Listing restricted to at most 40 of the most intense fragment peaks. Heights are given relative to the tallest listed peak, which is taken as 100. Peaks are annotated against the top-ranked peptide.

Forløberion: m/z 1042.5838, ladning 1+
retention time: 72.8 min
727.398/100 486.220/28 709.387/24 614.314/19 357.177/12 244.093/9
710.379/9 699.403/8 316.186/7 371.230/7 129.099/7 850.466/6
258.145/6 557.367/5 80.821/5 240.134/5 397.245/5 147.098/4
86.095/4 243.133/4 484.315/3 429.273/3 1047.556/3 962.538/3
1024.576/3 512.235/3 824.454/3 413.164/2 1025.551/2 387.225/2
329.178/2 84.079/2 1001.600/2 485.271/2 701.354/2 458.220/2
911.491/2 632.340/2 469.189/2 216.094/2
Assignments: 316.186 y3 +PSL, 429.273 y4 +L, 557.367 y5 +K, 244.093 b2 +NE, 357.177 b3 +L, 486.220 b4 +E, 614.314 b5 +K, 727.398 b6 +L, 824.454 b7 +P, 911.491 b8 +S, 469.189 b4-NH3, 709.387 b6-H2O, 710.379 b6-NH3, 329.178 a3, 699.403 a6, 1024.576 precursor-H2O, 1025.551 precursor-NH3, 240.134 internal EK-H2O, 243.133 internal EL, 258.145 internal EK, 371.230 internal LEK, 484.315 internal LEKL, 86.095 immonium L/I
Best candidate: NELEKLPSL
Confidence: fairly high
Molecular formula: C46H79N11O16
Monoisotopic mass: 1041.5706 Da
Bond coverage: 7 of 8
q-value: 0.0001
From protein: Tubulin-specific chaperone E (TBCE, Q15813)
Position in protein: 326-334
Neutral mass: 1041.577 Da

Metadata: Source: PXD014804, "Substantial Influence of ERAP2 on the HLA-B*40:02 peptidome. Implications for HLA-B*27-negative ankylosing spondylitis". Taxon: Homo sapiens. The peptides were analyzed without enzymatic digestion. The measurements used Q Exactive as the mass spectrometer and HCD for fragmentation.